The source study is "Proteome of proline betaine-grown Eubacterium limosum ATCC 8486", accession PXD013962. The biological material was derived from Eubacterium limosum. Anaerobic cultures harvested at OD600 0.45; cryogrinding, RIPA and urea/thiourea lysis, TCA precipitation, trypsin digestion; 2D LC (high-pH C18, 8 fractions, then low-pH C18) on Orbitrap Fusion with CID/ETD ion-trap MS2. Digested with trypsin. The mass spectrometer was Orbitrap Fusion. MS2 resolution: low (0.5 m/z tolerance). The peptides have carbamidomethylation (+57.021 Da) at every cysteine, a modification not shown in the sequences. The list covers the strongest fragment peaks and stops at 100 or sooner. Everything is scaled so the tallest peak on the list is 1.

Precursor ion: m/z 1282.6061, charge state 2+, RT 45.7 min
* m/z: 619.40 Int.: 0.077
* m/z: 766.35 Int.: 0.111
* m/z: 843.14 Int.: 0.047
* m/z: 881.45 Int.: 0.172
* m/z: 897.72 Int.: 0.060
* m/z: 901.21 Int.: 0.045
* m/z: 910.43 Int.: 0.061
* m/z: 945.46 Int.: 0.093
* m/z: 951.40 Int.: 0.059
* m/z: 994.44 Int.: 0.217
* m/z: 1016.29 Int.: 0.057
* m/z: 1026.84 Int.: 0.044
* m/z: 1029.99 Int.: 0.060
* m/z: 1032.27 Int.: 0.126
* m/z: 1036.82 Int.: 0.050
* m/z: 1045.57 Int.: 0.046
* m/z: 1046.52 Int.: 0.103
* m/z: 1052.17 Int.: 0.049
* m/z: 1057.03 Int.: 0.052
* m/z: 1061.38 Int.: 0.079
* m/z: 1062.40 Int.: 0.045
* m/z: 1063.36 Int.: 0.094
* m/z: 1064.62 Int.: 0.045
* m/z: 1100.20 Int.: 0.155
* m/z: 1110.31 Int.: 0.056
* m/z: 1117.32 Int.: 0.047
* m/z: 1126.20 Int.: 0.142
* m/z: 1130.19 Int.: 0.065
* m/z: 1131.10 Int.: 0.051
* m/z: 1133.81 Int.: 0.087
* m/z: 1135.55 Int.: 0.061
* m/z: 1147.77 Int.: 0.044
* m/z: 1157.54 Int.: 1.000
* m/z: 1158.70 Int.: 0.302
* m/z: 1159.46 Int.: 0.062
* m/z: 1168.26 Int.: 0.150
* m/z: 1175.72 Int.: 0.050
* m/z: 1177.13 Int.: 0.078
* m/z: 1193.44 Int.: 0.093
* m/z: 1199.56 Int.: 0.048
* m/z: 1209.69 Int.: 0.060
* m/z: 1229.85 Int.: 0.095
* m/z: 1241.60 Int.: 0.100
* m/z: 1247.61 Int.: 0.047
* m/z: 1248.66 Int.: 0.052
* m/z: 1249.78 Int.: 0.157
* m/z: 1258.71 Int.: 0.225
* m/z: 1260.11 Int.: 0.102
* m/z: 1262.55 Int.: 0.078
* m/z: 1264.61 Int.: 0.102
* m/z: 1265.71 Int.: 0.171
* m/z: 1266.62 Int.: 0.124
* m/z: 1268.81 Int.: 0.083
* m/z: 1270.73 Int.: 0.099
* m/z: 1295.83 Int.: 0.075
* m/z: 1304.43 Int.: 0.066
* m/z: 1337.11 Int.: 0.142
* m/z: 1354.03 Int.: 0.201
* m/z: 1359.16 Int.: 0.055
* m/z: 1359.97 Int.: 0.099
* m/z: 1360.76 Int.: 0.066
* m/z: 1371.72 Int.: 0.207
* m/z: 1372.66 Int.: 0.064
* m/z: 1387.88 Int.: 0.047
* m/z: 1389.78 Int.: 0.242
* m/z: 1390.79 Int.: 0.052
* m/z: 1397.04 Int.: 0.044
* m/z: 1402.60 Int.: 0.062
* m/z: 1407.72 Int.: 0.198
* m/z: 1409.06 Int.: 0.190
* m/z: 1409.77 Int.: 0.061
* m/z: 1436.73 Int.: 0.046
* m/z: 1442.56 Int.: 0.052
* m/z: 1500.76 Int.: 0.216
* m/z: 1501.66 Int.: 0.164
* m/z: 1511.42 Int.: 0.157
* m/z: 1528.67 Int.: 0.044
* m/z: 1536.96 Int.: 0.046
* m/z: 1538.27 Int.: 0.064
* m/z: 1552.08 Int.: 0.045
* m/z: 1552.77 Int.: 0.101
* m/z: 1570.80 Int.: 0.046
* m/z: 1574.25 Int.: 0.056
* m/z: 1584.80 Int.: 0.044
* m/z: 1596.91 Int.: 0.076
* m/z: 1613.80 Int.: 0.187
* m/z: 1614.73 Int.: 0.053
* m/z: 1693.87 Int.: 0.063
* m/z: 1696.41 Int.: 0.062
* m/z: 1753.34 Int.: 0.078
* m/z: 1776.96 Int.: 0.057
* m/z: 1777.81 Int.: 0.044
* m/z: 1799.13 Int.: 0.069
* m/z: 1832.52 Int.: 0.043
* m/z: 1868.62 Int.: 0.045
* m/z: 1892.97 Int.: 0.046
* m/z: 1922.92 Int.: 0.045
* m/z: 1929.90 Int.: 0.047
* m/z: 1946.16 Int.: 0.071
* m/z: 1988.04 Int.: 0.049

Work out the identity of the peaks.
ion	m/z
y5	619.40
y6 +F	766.35
y7 +D	881.45
y8 +L	994.44
y9 +Y	1157.54
y10 +I	1270.73
y11 +T	1371.72
y12 +E	1500.76
y13 +I	1613.80
y14 +Y	1776.96
b8	951.40
b9 +I	1064.62
b10 +E	1193.44
b12 +TI	1407.72
b13 +Y	1570.80
b9-H2O	1046.52
b12-H2O	1389.78
b13-H2O	1552.77
y9 M+1	1158.70
y11 M+1	1372.66
b12-H2O M+1	1390.79
y12 M+1	1501.66
y13 M+1	1614.73
y14 M+1	1777.81

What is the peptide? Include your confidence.
LTESIEDYIETIYLDFSQDNR (confident, 99%)

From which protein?
Metal-dependent transcriptional regulator (PTZ04_00940, A0ABT5UIU7), residues 7 to 27 (shared; other genes: 1).